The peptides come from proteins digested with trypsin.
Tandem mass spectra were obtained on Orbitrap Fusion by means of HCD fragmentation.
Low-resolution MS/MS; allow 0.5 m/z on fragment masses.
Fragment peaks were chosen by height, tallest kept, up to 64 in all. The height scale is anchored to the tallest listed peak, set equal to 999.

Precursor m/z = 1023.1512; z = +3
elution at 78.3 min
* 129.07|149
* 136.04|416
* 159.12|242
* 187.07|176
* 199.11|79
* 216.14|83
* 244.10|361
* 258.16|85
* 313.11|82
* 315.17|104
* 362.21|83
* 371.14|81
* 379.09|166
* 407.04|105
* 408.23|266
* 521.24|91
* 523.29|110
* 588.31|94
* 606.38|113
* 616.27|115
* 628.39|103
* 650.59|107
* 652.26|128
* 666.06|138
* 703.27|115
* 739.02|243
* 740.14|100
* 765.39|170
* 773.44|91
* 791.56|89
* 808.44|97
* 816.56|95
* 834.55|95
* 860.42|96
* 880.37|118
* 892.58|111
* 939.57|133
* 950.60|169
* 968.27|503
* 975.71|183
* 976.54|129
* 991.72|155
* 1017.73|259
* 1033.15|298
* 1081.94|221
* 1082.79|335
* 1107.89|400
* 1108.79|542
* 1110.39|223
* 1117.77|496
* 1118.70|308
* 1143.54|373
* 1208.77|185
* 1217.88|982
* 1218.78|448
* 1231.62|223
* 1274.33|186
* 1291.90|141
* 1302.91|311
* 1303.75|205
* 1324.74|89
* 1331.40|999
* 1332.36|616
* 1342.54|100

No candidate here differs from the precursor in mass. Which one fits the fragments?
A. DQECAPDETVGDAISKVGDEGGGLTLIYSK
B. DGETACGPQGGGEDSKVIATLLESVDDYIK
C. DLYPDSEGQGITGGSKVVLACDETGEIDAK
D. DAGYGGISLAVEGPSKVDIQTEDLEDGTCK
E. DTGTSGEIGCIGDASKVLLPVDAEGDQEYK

Selected: D, DAGYGGISLAVEGPSKVDIQTEDLEDGTCK.

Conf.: 99%
Assigned peaks: y26++ at 1331.40, y23++ at 1217.88, y18++ at 968.27, y21++ at 1117.77, imm(Y) at 136.04, b3 at 244.10, y25++ at 1302.91, y4 at 408.23, a2 at 159.12, y10 at 1110.39, y20++ at 1081.94, y24++ at 1274.33, b24++ or y23-H2O++ at 1208.77, b2 at 187.07, y7 at 765.39, y1-H2O at 129.07, y17++ at 939.57, y6 at 652.26, y8 at 880.37, b7-H2O at 616.27, b8-H2O at 703.27, y5 at 523.29, b4 at 407.04, b9 at 834.55, b6 at 521.24, a3 at 216.14